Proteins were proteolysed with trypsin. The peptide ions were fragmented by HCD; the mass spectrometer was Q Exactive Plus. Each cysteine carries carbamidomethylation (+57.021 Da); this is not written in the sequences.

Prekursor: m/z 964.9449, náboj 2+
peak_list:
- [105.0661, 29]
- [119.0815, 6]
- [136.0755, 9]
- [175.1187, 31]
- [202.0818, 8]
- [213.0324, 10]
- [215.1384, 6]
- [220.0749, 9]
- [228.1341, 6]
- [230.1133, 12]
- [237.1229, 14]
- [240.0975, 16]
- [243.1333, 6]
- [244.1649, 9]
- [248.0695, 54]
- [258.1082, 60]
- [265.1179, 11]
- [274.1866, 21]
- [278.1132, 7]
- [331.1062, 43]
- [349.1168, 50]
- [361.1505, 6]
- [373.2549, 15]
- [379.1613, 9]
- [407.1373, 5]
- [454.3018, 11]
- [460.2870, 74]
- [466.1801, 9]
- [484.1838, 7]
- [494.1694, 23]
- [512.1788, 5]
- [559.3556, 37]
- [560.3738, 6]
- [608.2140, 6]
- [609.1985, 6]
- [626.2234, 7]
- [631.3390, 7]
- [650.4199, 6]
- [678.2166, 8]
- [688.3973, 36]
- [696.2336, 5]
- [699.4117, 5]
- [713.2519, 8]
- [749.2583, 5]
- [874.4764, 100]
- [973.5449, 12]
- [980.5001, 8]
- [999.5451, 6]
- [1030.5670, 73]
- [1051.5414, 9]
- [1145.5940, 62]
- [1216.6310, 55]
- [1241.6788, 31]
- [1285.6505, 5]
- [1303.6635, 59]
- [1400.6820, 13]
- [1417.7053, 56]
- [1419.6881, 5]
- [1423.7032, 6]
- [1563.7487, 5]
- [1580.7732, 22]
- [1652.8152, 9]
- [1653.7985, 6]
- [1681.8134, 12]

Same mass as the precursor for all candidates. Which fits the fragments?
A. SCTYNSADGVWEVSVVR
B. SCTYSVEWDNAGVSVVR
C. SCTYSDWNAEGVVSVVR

Best fit: A
The counts of b and y ions that match are 20 for A, 11 for B and 11 for C.

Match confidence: 99%
Fragment ions:
874.4764 → y7+
460.2870 → y4+
1030.5670 → y9+
1145.5940 → y10+
1303.6635 → y12+
1417.7053 → y13+
1216.6310 → y11+
248.0695 → b2+
349.1168 → b3+
331.1062 → b3-H2O+
559.3556 → y5+
688.3973 → y6+
175.1187 → y1+
494.1694 → b4-H2O+
1580.7732 → y14+
274.1866 → y2+
373.2549 → y3+
237.1229 → internal-TY-CO
1400.6820 → y13-NH3+
973.5449 → y8+
1681.8134 → y15+
265.1179 → internal-TY
379.1613 → internal-TYN
136.0755 → imm(Y)
220.0749 → a2+
713.2519 → b6+
202.0818 → internal-NS
626.2234 → b5+
278.1132 → internal-YN
484.1838 → a4+
609.1985 → b5-NH3+
608.2140 → b5-H2O+
361.1505 → internal-TYN-H2O
1285.6505 → y12-H2O+
512.1788 → b4+
1563.7487 → y14-NH3+
696.2336 → b6-NH3+